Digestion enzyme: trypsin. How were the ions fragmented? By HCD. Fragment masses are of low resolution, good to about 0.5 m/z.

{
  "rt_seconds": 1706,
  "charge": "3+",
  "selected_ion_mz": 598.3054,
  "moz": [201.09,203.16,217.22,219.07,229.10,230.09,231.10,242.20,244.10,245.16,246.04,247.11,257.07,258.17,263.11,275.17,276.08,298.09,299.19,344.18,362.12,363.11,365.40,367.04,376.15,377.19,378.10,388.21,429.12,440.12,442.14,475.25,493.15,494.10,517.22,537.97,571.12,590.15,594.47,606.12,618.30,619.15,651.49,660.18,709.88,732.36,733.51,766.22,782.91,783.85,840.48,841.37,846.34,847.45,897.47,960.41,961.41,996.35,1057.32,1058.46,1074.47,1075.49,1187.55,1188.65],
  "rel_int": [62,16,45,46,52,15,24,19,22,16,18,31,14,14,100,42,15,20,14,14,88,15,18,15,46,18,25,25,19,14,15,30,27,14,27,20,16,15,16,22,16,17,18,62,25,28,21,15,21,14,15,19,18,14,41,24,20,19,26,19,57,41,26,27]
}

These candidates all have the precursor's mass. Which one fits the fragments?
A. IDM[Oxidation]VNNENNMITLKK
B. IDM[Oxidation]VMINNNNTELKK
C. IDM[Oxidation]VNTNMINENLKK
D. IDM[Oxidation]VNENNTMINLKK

B; IDM[Oxidation]VMINNNNTELKK. How many b and y ions match? 13 for A, 19 for B, 8 for C and 12 for D.

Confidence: 98%
Ions assigned: 201.09 -> a2, 229.10 -> b2, 258.17 -> y2-NH3, 275.17 -> y2, 376.15 -> b3, 388.21 -> y3, 475.25 -> b4, 517.22 -> y4, 537.97 -> y9 2+, 594.47 -> y10 2+, 606.12 -> b5, 618.30 -> y5, 660.18 -> y11 2+, 732.36 -> y6, 782.91 -> y13 2+, 840.48 -> y14 2+, 846.34 -> y7, 960.41 -> y8, 1074.47 -> y9, 1075.49 -> y9 iso1, 1187.55 -> y10